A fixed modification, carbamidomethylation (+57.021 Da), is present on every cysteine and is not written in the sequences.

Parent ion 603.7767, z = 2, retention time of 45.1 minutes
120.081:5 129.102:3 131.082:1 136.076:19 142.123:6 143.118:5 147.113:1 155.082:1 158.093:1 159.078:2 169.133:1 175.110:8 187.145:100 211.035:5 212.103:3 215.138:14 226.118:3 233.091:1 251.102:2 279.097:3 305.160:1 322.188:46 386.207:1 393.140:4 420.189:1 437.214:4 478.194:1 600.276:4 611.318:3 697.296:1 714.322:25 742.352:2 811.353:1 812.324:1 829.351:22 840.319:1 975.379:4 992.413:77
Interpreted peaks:
322.188 → y2 +FR
437.214 → y3 +D
600.276 → y4 +Y
714.322 → y5 +N
829.351 → y6 +D
992.413 → y7 +Y
215.138 → b2 +TI
158.093 → y1-NH3
305.160 → y2-NH3
420.189 → y3-NH3
697.296 → y5-NH3
812.324 → y6-NH3
975.379 → y7-NH3
187.145 → a2
251.102 → YD-CO internal
279.097 → YD internal
393.140 → YDN internal
120.081 → imm F
136.076 → imm Y
Top candidate: TIYDNYDFR (99%)
Modified residues: none
Monoisotopic mass: 1205.5353 Da
Cleavages seen: 6 of 8
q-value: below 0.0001
From protein: Probable transaldolase (tal, Q57B82)
Species: Brucella abortus
Neutral mass: 1205.539 Da

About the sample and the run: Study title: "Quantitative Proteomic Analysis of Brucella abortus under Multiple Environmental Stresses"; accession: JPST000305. This sample is of Brucella abortus origin. Cells were washed, sonicated in lysis buffer, then proteins were reduced, alkylated and trypsin-digested in solution. Nano-LC C18, 195 min gradient, Q Exactive HF, data-dependent top-15 HCD, label-free quantification with Proteome Discoverer/SEQUEST. Sample conditions: strain: 104-M; material: cells. Proteolysis: trypsin.